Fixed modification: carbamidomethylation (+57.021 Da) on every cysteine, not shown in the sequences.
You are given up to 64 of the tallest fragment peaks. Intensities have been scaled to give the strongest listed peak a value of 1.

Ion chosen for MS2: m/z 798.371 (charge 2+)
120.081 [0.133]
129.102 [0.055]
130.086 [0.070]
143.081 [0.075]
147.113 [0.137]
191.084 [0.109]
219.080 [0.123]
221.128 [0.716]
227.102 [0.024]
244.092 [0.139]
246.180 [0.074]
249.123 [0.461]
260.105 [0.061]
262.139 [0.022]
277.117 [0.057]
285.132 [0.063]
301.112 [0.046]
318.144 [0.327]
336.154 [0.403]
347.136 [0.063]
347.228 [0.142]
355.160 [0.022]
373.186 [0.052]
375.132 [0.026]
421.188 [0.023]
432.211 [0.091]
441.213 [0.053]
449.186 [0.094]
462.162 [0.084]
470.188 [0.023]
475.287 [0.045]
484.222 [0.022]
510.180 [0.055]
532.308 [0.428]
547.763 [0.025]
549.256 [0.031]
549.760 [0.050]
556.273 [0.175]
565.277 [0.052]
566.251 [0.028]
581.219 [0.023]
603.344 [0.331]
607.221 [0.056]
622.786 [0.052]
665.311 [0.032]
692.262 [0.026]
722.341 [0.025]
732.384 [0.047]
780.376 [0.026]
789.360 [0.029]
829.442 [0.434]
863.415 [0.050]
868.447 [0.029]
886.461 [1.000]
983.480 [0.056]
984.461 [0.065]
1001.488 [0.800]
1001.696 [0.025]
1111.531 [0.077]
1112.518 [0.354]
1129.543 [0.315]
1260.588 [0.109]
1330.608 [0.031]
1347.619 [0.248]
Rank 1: TFSMQDGPEAGQTVK - 99%
Protein match: Bis(5'-adenosyl)-triphosphatase (FHIT, P49789)
Position in protein: 79-93
Neutral mass: 1594.727 Da
Peak labels:
120.081 [0.133] = imm(F)
129.102 [0.055] = y1-H2O
130.086 [0.070] = y1-NH3
143.081 [0.075] = unknown
147.113 [0.137] = y1
191.084 [0.109] = int. SM-CO
219.080 [0.123] = int. SM
221.128 [0.716] = a2
227.102 [0.024] = int. PE
244.092 [0.139] = int. QD
246.180 [0.074] = y2
249.123 [0.461] = b2
260.105 [0.061] = int. MQ
262.139 [0.022] = unknown
277.117 [0.057] = unknown
285.132 [0.063] = unknown
301.112 [0.046] = int. QDG
318.144 [0.327] = b3-H2O
336.154 [0.403] = b3
347.136 [0.063] = int. SMQ
347.228 [0.142] = y3
355.160 [0.022] = int. GPEA
373.186 [0.052] = unknown
375.132 [0.026] = int. MQD
421.188 [0.023] = unknown
432.211 [0.091] = unknown
441.213 [0.053] = unknown
449.186 [0.094] = b4-H2O
462.162 [0.084] = int. SMQD
470.188 [0.023] = unknown
475.287 [0.045] = y4
484.222 [0.022] = unknown
510.180 [0.055] = unknown
532.308 [0.428] = y5
547.763 [0.025] = unknown
549.256 [0.031] = unknown
549.760 [0.050] = unknown
556.273 [0.175] = y11-H2O++
565.277 [0.052] = y11++
566.251 [0.028] = unknown
581.219 [0.023] = unknown
603.344 [0.331] = y6
607.221 [0.056] = unknown
622.786 [0.052] = unknown
665.311 [0.032] = y13-H2O++
692.262 [0.026] = unknown
722.341 [0.025] = unknown
732.384 [0.047] = y7
780.376 [0.026] = unknown
789.360 [0.029] = precursor-H2O++
829.442 [0.434] = y8
863.415 [0.050] = unknown
868.447 [0.029] = y9-H2O
886.461 [1.000] = y9
983.480 [0.056] = y10-H2O
984.461 [0.065] = y10-NH3
1001.488 [0.800] = y10
1001.696 [0.025] = unknown
1111.531 [0.077] = y11-H2O
1112.518 [0.354] = y11-NH3
1129.543 [0.315] = y11
1260.588 [0.109] = y12
1330.608 [0.031] = unknown
1347.619 [0.248] = y13

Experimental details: Sample organism: Homo sapiens. Fragmentation by HCD.